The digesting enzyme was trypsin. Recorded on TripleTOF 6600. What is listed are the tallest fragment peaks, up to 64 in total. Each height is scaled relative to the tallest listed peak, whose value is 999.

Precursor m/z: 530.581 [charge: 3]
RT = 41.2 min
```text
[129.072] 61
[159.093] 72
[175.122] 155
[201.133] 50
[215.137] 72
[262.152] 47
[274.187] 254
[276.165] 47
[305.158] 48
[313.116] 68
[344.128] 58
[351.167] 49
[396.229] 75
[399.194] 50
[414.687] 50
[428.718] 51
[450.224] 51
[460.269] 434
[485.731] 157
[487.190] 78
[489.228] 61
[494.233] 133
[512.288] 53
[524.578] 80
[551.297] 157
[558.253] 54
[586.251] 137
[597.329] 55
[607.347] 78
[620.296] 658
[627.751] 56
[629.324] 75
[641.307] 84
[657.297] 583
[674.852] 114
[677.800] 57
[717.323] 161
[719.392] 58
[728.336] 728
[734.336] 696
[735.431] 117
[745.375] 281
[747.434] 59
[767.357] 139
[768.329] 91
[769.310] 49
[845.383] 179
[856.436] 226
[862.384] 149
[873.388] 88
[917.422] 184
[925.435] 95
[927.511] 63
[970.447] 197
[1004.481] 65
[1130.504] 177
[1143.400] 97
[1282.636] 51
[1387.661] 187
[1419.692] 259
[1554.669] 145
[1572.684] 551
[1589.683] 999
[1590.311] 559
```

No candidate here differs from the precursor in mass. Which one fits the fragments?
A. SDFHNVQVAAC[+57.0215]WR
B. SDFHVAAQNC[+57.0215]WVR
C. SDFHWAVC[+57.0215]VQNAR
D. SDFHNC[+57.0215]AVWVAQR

Answer: B
b and y ions matched: 4 for A, 14 for B, 3 for C and 3 for D.

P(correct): 0.99
Peaks accounted for: 159.09 [immonium W], 175.12 [y1], 274.19 [y2], 460.27 [y3], 485.73 [b9^2], 487.19 [b4], 494.23 [y8-NH3^2], 524.58 [prec-H2O^3], 586.25 [b5], 620.30 [y4], 657.30 [b6], 717.32 [y5-NH3], 728.34 [b7], 734.34 [y5], 845.38 [y6-NH3], 862.38 [y6], 970.45 [b9], 1004.48 [y8], 1387.66 [y11]